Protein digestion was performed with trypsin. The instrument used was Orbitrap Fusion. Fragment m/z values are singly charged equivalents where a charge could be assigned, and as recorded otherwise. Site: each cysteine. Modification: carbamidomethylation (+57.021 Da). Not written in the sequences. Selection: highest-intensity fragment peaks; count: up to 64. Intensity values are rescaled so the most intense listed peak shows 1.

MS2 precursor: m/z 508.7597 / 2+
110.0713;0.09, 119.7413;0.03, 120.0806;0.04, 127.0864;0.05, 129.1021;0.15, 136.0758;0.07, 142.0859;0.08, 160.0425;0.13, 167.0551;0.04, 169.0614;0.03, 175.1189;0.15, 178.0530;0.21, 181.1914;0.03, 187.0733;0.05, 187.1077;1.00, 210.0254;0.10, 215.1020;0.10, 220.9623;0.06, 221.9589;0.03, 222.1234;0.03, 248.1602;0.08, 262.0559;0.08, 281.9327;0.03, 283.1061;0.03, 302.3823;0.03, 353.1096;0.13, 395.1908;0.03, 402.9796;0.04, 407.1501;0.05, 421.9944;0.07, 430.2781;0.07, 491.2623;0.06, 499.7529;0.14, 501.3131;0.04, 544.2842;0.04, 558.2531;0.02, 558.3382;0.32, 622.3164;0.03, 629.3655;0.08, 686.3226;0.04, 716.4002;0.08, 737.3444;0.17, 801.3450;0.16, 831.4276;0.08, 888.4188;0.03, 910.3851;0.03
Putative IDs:
- QGDSAGAALAR (confidence 0.99)
Molecular formula: C40H69N15O16
Theoretical neutral mass: 1015.5047 Da
Mass error: +0.2 ppm
Cleavages seen: 7 of 10
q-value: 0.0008
Precursor neutral mass: 1015.505 Da
Peaks accounted for: 175.1189 y(1), 430.2781 y(4), 501.3131 y(5), 558.3382 y(6), 629.3655 y(7), 716.4002 y(8), 831.4276 y(9), 169.0614 b(2)-NH3, 283.1061 b(3)-H2O, 499.7529 p-H2O²⁺